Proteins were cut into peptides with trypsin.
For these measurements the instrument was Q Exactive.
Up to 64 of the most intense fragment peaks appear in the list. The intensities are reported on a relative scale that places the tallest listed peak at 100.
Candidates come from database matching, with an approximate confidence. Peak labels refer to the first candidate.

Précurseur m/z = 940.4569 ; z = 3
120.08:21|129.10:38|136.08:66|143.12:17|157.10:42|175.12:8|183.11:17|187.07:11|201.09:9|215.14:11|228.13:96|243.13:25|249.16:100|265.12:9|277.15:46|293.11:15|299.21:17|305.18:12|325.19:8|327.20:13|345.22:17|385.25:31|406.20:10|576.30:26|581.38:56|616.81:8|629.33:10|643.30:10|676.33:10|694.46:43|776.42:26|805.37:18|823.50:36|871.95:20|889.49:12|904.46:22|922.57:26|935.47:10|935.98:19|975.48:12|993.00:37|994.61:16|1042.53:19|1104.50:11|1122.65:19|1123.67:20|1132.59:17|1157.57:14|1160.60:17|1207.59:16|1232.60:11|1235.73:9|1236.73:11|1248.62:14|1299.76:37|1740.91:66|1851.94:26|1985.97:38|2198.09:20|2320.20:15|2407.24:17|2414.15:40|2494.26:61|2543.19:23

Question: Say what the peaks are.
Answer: 129.10: y1-H2O; 136.08: Y immonium; 249.16: a2; 277.15: b2; 305.18: y3; 325.19: int PLN; 406.20: b3; 616.81: y11 2+; 676.33: y6; 805.37: y7; 935.47: y17 2+; 935.98: y17 2+ M+1; 975.48: y9; 993.00: y18 2+; 1042.53: y19 2+; 1104.50: y10; 1207.59: y22 2+; 1232.60: y11; 1740.91: y16; 1851.94: y17-H2O; 2198.09: y20; 2414.15: y22; 2543.19: y23

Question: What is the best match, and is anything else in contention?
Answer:
1. IYETDNVDEPLNAIKEAVEQNESAK [very strong, 99%]

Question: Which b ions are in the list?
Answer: b2 and b3.

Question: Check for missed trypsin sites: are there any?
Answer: 1: after K15.

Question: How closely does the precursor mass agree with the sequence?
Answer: A theoretical m/z of 940.4576 puts the error at -0.7 ppm.

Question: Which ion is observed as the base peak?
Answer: Ion a2 is the peak at m/z 249.16: the first 2 residues (IY), charge 1+, minus CO.